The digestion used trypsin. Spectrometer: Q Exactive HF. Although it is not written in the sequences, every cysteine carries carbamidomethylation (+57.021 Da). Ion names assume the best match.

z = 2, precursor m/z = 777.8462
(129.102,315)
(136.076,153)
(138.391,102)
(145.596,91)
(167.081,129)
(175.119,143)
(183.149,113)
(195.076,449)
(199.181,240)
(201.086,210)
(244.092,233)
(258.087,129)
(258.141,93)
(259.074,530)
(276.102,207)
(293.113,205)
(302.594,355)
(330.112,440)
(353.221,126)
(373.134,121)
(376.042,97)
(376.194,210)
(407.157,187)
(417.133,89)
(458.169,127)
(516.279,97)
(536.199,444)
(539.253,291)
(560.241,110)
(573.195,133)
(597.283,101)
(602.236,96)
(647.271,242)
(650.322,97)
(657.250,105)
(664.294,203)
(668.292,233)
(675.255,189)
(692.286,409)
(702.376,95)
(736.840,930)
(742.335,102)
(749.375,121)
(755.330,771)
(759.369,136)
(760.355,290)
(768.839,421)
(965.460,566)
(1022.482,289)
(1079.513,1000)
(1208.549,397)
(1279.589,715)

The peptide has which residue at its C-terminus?
Arginine (R)

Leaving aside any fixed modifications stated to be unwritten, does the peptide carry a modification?
Yes, oxidation on M2.

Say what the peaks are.
136.076 [Imm-Y]; 175.119 [y1]; 201.086 [int(AE)]; 244.092 [int(EGG)]; 258.087 [b2-H2O]; 259.074 [b2-NH3]; 276.102 [b2]; 293.113 [int(EY)]; 330.112 [b3-NH3]; 376.194 [y3]; 458.169 [b4-H2O]; 539.253 [y4]; 573.195 [b6-NH3]; 668.292 [y5]; 755.330 [y6]; 768.839 [p-H2O²⁺]; 965.460 [y8]; 1022.482 [y9]; 1079.513 [y10]; 1208.549 [y11]; 1279.589 [y12]

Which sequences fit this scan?
- QM[+15.9949]AEGGPISEYSNR (confidence 99%)

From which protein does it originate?
Fatty acid synthase subunit alpha (ASPBRDRAFT_205359, A0A1L9UUG5), residues 524 to 537.